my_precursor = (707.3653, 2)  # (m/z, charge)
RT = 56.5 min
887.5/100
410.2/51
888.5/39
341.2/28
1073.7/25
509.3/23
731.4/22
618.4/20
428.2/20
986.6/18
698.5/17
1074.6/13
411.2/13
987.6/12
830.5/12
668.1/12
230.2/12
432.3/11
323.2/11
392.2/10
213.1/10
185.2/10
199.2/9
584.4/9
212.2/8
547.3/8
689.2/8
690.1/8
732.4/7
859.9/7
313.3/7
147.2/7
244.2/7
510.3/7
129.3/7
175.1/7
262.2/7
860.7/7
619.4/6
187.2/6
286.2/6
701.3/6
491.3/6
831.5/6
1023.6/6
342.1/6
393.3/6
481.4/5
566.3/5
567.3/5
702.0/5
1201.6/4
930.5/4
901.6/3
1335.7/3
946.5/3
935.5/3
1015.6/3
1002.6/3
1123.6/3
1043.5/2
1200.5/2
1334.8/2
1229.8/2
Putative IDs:
1. [+26.0157]-EGQSVGVIADGIDK (prob. 80%)
2. something unlisted (prob. 20%)
Observed mass: 1412.716 Da
Ion assignments: 147.2 (y1+ +K); 262.2 (y2+ +D); 432.3 (y4+ +GI); 547.3 (y5+ +D); 618.4 (y6+ +A); 731.4 (y7+ +I); 830.5 (y8+ +V); 887.5 (y9+ +G); 986.6 (y10+ +V); 1073.7 (y11+ +S); 1201.6 (y12+ +Q); 213.1 (b2+ +[+26.0157]-EG); 341.2 (b3+ +Q); 428.2 (b4+ +S); 584.4 (b6+ +VG); 244.2 (y2-H2O+); 323.2 (b3-H2O+); 410.2 (b4-H2O+); 509.3 (b5-H2O+); 566.3 (b6-H2O+); 185.2 (a2+); 313.3 (a3+); 698.5 (precursor-H2O++); 619.4 (y6+ M+1); 732.4 (y7+ M+1); 831.5 (y8+ M+1); 888.5 (y9+ M+1); 987.6 (y10+ M+1); 1074.6 (y11+ M+1)

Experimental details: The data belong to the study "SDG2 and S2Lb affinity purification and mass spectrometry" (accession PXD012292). Sample source (organism): Arabidopsis thaliana. Recorded for this sample: material: seedlings; time: 10 days old. Proteolytic enzyme: trypsin. The peptides were measured on Orbitrap Fusion. Fragment masses are of low resolution, good to about 0.5 m/z.